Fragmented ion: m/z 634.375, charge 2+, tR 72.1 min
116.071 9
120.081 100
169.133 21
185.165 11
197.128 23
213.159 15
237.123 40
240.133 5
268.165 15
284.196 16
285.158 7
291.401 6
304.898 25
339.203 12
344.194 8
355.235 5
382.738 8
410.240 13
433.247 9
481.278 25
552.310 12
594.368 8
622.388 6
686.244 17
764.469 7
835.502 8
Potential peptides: {"LVAAPVAAAAPVFA": 0.99}
Elemental formula: C61H98N14O15; Calculated mass: 1266.7336 Da; Share of listed intensity explained: 79%; Bonds covered: 7 of 13; Order not shown by the fragments: L1-V2, P5-A7, P11-V12, F13-A14
Fragment assignments: y2 (237.123) | y4 (433.247) | b2 (213.159) | b3 (284.196) | b4 (355.235) | b7 (622.388) | b9 (764.469) | b10 (835.502) | a2 (185.165) | internal PV-CO (169.133) | internal PV (197.128) | internal AAP (240.133) | internal APV (268.165) | internal VAAP (339.203) | internal PVF (344.194) | internal PVAAA (410.240) | internal PVAAAA (481.278) | immonium F (120.081)

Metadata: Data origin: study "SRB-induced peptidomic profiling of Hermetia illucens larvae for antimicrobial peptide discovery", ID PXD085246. Sample: Hermetia illucens. The peptides went into the measurement without being digested by a protease. Acquisition details: instrument Q Exactive HF-X, fragmentation HCD.